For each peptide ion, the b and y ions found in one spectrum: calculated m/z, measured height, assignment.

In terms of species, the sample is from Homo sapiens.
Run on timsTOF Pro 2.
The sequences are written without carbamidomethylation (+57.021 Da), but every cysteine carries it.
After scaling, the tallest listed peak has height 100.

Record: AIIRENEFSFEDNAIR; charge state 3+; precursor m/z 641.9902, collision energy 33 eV
288.203 4 y2
359.240 38 y3
413.725 48 b7^2
473.283 40 y4
530.775 28 b9^2
583.356 28 b5
588.310 57 y5
697.399 47 b6
717.353 100 y6
783.365 53 b13^2
813.879 30 y13^2
826.442 33 b7
864.421 10 y7
870.421 31 y14^2
951.453 22 y8
973.510 26 b8
1060.542 18 b9
1207.611 10 b10

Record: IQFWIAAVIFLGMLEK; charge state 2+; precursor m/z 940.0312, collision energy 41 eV
575.298 41 b4
577.301 54 y5
688.382 97 b5
759.419 43 b6
830.456 30 b7
1302.761 100 b11
1304.765 27 y12
1359.782 41 b12

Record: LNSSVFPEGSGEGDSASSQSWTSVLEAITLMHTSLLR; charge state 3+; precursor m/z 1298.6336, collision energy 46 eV
402.198 25 b4
589.367 31 y5
648.335 52 b6
745.388 100 b7
1018.484 59 b10
1071.598 26 y9
1575.256 86 y30^2
1697.317 39 y32^2

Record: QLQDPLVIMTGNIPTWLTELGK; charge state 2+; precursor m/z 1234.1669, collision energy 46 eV
370.208 63 b3
485.235 68 b4
582.288 77 b5
660.393 31 y6
794.441 97 b7
846.472 87 y7
907.525 39 b8
1038.565 68 b9
1044.572 100 y9
1139.613 19 b10
1157.656 48 y10

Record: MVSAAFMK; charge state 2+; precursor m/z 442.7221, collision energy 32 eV
278.153 25 y2
425.222 100 y3
496.259 42 y4
567.296 62 y5
654.328 46 y6
753.396 45 y7

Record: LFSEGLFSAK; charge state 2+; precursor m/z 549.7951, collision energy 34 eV
305.182 84 y3
452.250 44 y4
534.256 68 b5
565.334 34 y5
622.356 62 y6
751.398 100 y7
838.430 96 y8
985.499 58 y9

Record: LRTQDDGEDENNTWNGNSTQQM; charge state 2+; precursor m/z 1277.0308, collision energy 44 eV
278.117 68 y2
765.320 54 y7
915.417 88 b8
1030.444 65 b9
1065.442 54 y9
1159.486 100 b10
1280.532 94 y11

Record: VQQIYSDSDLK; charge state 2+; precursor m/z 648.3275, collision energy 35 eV
260.197 81 y2
356.193 52 b3
462.256 50 y4
577.283 21 y5
632.340 40 b5
664.315 22 y6
827.378 100 y7
940.462 91 y8
1068.521 16 y9

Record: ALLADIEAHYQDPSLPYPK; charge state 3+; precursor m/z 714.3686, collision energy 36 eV
244.166 100 y2
298.213 45 b3
504.282 47 y4
604.303 55 y10^2
672.833 44 y11^2
704.398 26 y6
708.351 42 y12^2
726.403 33 b7
772.873 84 y13^2
801.451 50 y7
819.412 42 b15^2
829.415 40 y14^2
886.928 32 y15^2
916.477 26 y8
922.447 33 y16^2
978.989 40 y17^2
1044.536 18 y9
1207.599 29 y10

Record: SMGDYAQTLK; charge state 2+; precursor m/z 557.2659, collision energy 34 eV
219.080 100 b2
361.245 73 y3
391.128 54 b4
489.303 62 y4
560.340 57 y5
723.404 87 y6
838.430 58 y7
895.452 74 y8

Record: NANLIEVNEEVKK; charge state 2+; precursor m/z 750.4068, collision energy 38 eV
275.208 46 y2
300.130 71 b3
413.214 100 b4
632.361 51 y5
746.404 40 y6
754.409 37 b7
845.473 53 y7
974.515 59 y8
1087.599 60 y9
1200.683 8 y10
1314.726 25 y11

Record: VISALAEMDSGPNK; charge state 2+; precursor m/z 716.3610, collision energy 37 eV
502.262 93 y5
748.329 94 y7
948.409 38 y9
1061.493 100 y10
1219.562 71 y12

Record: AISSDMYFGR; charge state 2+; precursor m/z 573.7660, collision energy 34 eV
272.160 54 b3
359.193 10 b4
379.209 56 y3
542.272 63 y4
673.313 100 y5
788.340 44 y6
875.372 45 y7
915.392 35 b8
962.404 78 y8
972.413 36 b9